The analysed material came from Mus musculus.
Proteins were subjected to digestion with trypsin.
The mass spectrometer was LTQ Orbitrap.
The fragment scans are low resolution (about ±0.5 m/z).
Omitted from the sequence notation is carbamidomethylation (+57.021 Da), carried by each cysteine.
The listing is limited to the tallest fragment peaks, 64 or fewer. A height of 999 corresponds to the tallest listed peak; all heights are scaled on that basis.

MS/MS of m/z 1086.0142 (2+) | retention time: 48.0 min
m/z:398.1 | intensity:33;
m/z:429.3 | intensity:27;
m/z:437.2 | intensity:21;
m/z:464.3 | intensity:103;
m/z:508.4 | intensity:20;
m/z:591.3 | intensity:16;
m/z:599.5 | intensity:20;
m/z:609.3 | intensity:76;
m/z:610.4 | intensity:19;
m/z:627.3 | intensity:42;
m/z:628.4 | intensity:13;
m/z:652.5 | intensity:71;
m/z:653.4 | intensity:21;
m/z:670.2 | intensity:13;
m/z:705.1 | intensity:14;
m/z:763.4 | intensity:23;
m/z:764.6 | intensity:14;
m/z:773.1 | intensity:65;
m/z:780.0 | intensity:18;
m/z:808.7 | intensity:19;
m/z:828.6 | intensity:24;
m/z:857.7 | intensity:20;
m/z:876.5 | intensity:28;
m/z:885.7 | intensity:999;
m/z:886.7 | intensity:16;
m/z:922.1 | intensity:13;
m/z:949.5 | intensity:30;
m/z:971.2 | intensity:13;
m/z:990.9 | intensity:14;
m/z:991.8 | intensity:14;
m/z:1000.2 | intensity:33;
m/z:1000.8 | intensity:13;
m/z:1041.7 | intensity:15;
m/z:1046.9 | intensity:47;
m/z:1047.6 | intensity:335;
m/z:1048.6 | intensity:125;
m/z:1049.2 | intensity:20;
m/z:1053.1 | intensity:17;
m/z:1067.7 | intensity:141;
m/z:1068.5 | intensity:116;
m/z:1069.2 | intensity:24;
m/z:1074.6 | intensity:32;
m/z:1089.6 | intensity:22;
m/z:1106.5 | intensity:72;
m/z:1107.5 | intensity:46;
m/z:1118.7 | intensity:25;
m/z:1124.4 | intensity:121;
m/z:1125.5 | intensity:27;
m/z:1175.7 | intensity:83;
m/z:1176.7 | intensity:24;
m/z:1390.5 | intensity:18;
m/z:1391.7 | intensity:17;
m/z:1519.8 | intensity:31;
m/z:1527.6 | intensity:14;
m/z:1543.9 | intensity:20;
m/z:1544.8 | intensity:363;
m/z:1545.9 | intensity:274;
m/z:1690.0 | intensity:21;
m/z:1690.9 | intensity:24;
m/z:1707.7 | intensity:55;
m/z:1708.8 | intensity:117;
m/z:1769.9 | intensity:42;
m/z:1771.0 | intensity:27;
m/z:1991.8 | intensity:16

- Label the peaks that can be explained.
  y4 (464.3), a8 (599.5), b8-18 (609.3), b8-18 iso1 (610.4), b8 (627.3), b8 iso1 (628.4), y16^2 (773.1), y19^2 (885.7), y21^2 (949.5), y22^2 (1000.2), y10 (1047.6), y10 iso1 (1048.6), b14-18 (1106.5), y11 (1118.7), b14 (1124.4), b14 iso1 (1125.5), y12 (1175.7), y12 iso1 (1176.7), b18 (1519.8), y16 (1544.8), y16 iso1 (1545.9), b20-18 (1690.0), b20-17 (1690.9), b20 (1707.7), y19 (1769.9), y19 iso1 (1771.0)

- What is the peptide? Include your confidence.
  GDTGAPGAPGSQGAPGLQGMPGER(+6.02) [0.99]

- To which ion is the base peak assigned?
  Peak m/z 885.7 -> y19^2: the last 19 residues (PGAPGSQGAPGLQGMPGER), charge 2+.

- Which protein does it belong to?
  Collagen alpha-1(I) chain (Col1a1, P11087), residues 699 to 722.

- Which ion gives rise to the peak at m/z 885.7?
  mz=885.7; ion=y19^2; description=the last 19 residues (PGAPGSQGAPGLQGMPGER), charge 2+